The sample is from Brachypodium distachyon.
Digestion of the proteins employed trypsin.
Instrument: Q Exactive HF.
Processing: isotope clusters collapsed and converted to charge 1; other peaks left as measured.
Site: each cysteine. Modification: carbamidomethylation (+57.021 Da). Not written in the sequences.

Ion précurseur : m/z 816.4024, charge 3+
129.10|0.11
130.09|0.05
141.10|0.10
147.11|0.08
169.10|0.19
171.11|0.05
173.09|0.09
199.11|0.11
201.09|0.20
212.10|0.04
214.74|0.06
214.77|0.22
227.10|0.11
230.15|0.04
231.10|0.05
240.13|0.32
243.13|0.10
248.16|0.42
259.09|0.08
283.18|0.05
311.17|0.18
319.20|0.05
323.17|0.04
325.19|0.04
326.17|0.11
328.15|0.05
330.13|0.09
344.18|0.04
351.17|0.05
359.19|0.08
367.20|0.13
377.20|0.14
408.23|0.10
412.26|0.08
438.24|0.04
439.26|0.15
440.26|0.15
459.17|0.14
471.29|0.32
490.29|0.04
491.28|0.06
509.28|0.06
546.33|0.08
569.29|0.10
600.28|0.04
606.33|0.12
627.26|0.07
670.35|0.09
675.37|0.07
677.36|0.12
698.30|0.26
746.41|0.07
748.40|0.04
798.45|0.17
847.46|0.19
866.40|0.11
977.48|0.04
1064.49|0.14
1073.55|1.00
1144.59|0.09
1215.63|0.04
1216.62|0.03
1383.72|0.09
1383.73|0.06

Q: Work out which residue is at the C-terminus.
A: Lysine (K)

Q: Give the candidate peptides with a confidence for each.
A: AEEEPAAPAPTPAAAPETAEGAVATK - 0.99

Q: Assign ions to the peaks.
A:
* 1073.55 = y11
* 248.16 = y2
* 240.13 = int. PAA
* 471.29 = y5-H2O
* 698.30 = b7
* 201.09 = b2
* 169.10 = int. PA
* 847.46 = y9
* 311.17 = int. AAPA
* 459.17 = b4
* 1064.49 = b11
* 367.20 = int. PAPT
* 129.10 = y1-H2O
* 866.40 = b9
* 199.11 = int. PT
* 227.10 = int. EP
* 408.23 = int. PAAPA
* 141.10 = int. PA-CO
* 1383.72 = y15
* 173.09 = a2
* 330.13 = b3
* 1144.59 = y12
* 259.09 = int. EE
* 546.33 = y6
* 147.11 = y1
* 746.41 = y8
* 627.26 = b6
* 675.37 = y7
* 509.28 = int. PTPAAA
* 171.11 = int. AV
* 231.10 = int. ET
* 319.20 = y3
* 328.15 = int. PET
* 130.09 = y1-NH3
* 230.15 = y2-H2O
* 438.24 = int. PTPAA
* 1215.63 = y13

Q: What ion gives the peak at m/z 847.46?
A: The m/z 847.46 peak is y9, meaning the last 9 residues (TAEGAVATK), charge 1+.

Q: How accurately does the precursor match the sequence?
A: The expected m/z is 816.4027, making the error -0.4 ppm.

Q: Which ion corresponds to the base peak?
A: You are looking at y11 at m/z 1073.55, which corresponds to the last 11 residues (PETAEGAVATK), charge 1+.

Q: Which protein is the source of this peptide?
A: Uncharacterized protein (LOC100824270, I1GUX0), residues 48 to 73.